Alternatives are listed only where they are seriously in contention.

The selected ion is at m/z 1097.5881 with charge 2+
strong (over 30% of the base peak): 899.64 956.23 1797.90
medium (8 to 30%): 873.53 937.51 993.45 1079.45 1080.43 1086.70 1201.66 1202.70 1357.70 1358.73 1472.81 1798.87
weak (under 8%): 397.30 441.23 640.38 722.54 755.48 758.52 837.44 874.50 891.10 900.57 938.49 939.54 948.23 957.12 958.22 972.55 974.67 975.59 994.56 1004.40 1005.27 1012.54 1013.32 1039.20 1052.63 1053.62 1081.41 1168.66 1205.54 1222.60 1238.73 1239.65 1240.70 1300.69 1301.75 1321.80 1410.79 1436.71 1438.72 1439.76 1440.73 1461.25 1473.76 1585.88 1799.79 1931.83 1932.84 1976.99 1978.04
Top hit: GLLLPDLDGVDNVDDQIAIAK
Confidence: secure, 99%
Other possibilities: none in contention
Elemental formula: C96H160N24O34; Calculated mass: 2193.1529 Da; Bonds covered: 13 of 20; Protein: Uncharacterized protein, PH0010 family/AmmeMemoRadiSam system protein A/AmmeMemoRadiSam system protein B (SAMN02745229_02423, A0A1M5ZLN6); Protein positions: 419-439; Protein's organism: Butyrivibrio fibrisolvens; Observed mass: 2193.162 Da; Order taken from the database: G1-L2, P5-D6, D15-I19, A20-K21
Matched peaks:
397.30,b4
722.54,b7
758.52,y7
837.44,b8
873.53,y8
874.50,y8 M+1
899.64,y17++
956.23,y18++
972.55,y9
993.45,b10
994.56,b10 M+1
1012.54,y19++
1086.70,y10
1201.66,y11
1202.70,y11 M+1
1222.60,b12
1300.69,y12
1301.75,y12 M+1
1321.80,b13
1357.70,y13
1358.73,y13 M+1
1436.71,b14
1472.81,y14
1473.76,y14 M+1
1585.88,y15
1797.90,y17
1798.87,y17 M+1
1976.99,b19
1978.04,b19 M+1

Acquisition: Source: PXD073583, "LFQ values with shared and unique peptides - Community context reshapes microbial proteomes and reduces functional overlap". Synthetic consortia of gut-derived bacteria were grown as single cultures, pairwise cultures and four-member communities in YCFA medium with wheat straw fiber or fructose as the carbon source. Proteomes of cell pellets and supernatants were profiled to test how community partners, versus carbon source, shape each species' protein abundance and functional overlap. The sample: medium: YCFA medium. The sample was digested using trypsin. Peptide fragmentation: CID. Fragments were measured at unit resolution, so match them within 0.5 m/z.